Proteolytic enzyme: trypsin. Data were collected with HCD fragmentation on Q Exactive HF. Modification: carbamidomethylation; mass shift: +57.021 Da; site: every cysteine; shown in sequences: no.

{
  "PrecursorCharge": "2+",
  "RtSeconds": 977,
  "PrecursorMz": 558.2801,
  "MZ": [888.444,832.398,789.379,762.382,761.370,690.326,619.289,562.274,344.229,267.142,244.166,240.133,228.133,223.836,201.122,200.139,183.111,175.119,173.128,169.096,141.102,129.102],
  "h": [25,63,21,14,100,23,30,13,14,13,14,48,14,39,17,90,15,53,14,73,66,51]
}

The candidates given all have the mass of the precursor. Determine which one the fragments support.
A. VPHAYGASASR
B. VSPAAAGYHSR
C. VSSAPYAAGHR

Candidate B. Count of matched b and y ions: 1 for A, 6 for B and 1 for C.

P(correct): 99%
Annotated peaks:
175.119 y1 +R
562.274 y4 +YHS
619.289 y5 +G
690.326 y6 +A
761.370 y7 +A
832.398 y8 +A
169.096 b2-H2O
240.133 PAA internal